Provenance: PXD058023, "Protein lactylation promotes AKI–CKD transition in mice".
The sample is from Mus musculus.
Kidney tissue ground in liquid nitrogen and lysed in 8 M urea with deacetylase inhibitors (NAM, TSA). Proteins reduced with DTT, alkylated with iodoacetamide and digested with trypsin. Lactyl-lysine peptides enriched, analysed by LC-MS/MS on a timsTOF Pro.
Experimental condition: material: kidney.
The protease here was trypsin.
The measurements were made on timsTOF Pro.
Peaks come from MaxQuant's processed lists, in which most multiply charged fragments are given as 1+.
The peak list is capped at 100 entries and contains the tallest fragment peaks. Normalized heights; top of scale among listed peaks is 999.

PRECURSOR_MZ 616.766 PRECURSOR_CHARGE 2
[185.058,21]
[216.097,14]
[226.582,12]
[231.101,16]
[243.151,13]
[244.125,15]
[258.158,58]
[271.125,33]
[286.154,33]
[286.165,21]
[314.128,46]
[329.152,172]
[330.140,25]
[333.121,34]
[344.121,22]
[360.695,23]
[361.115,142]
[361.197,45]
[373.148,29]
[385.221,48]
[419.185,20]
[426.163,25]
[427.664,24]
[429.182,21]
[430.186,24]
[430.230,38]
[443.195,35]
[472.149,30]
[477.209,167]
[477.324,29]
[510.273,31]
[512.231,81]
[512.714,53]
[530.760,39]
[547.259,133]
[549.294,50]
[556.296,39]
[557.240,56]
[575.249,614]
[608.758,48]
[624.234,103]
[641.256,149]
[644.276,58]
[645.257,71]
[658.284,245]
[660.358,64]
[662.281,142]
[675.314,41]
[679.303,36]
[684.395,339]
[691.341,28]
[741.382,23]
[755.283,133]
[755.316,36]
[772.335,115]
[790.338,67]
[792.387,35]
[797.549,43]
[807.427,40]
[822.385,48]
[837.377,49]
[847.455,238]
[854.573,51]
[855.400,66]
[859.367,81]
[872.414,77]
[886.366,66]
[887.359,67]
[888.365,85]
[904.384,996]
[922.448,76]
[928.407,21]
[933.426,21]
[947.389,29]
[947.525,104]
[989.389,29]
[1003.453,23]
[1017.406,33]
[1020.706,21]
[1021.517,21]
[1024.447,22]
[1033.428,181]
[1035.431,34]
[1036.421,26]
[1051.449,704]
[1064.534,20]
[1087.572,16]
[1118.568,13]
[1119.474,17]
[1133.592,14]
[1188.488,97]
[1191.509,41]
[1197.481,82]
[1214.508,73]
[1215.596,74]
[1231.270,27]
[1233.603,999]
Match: DNMK(+86.04)SQNFY
P(correct): 90%
PTMs: hydroxyisobutyrylation on K4
Elemental formula: C53H77N13O19S
Calculated monoisotopic mass: 1231.5179 Da
Explained intensity: 47%
Bond coverage: 7 of 8
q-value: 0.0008
Observed mass: 1231.517 Da
Peptide ends: one end was not made by the enzyme
Order not shown by the fragments: D1-N2
Interpreted peaks: internal SQ 216.097, y2 329.152, internal SQN 330.140, a3 333.121, b3 361.115, y3-NH3 426.163, internal K(+86.04)SQ 430.230, y3 443.195, internal SQNF 477.209, b4-H2O 557.240, b4 575.249, y5-NH3 641.256, b5-H2O 644.276, b5-NH3 645.257, y5 658.284, b5 662.281, b6-H2O 772.335, b6 790.338, y6 872.414, b7-H2O 886.366, b7-NH3 887.359, b7 904.384, y7 1003.453, b8 1051.449